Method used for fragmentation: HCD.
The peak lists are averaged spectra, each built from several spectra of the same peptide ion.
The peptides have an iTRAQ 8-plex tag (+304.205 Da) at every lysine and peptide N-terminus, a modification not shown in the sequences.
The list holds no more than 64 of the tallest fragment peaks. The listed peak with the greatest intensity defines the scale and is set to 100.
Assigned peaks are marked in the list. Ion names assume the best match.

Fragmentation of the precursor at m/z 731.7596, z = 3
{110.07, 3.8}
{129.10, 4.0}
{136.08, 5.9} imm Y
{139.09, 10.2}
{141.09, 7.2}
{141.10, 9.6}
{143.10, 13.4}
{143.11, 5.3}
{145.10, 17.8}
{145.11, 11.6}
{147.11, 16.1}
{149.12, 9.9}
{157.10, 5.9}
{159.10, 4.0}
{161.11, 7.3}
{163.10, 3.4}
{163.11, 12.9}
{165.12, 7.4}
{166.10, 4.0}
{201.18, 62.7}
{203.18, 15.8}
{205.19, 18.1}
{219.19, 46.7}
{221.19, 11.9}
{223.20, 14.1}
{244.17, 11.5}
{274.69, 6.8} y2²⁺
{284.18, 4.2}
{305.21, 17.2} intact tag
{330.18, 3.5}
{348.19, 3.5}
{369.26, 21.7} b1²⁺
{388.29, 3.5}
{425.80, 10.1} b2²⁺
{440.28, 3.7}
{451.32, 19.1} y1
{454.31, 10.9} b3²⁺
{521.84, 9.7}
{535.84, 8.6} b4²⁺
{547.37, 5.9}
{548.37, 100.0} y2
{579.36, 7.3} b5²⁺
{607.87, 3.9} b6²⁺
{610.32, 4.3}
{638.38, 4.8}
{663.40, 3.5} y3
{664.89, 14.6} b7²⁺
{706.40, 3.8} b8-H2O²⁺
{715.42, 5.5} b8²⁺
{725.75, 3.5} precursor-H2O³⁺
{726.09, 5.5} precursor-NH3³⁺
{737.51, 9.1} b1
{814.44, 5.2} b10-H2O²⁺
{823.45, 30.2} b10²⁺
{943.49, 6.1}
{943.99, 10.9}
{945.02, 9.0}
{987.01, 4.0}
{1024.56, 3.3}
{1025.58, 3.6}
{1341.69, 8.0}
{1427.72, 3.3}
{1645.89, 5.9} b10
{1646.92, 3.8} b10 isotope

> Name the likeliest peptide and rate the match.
{"KLGYSGNTTDPK": "99%"}

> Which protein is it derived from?
Spermidine/putrescine-binding periplasmic protein (potD, P0AFK9), residues 179 to 190.